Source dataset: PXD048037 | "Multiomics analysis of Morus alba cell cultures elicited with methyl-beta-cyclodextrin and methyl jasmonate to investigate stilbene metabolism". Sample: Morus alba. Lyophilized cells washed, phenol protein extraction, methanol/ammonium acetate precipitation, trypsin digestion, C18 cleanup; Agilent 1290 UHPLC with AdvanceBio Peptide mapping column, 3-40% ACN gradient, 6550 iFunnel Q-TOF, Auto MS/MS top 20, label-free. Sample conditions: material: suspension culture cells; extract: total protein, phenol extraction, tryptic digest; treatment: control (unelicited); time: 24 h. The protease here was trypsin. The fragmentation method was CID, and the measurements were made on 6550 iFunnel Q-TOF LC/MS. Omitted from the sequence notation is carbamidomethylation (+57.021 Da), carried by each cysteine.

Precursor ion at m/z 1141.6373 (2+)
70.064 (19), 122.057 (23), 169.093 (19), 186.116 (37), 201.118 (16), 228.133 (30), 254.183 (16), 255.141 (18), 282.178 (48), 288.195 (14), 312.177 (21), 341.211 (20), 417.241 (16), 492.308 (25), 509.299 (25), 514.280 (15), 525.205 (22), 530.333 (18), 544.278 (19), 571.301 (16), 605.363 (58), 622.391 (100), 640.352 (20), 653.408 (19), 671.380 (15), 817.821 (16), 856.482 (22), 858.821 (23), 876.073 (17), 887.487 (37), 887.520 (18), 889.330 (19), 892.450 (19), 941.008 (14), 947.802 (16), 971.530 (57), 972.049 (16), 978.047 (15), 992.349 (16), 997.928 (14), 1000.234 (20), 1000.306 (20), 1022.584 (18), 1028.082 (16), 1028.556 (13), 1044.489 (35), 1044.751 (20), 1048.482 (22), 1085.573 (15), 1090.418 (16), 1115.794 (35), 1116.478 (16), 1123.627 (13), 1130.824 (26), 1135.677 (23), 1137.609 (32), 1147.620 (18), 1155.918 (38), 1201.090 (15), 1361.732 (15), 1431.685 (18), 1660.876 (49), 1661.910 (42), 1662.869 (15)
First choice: LNLPALPTTTIGSFPQTLELR 99%
Modifications: none
Calculated monoisotopic mass: 2281.2682 Da
Explained intensity: 38%
Bonds covered: 10 of 20
Order not fixed by the main ion series: L1-N2, P4-A5, P7-T9, G12-F14, P15-T17, E19-R21
Interpreted peaks:
| m/z | ion |
|---|---|
| 70.064 | immonium P |
| 228.133 | b2 |
| 282.178 | LPA internal |
| 417.241 | y3 |
| 509.299 | b5 |
| 530.333 | y4 |
| 605.363 | b6-NH3 |
| 622.391 | b6 |
| 856.482 | y7 |
| 887.487 | y16++ |
| 971.530 | y18++ |
| 1022.584 | b10 |
| 1028.082 | y19++ |
| 1135.677 | b11 |
| 1147.620 | y10 |
| 1361.732 | y12 |
| 1660.876 | y15 |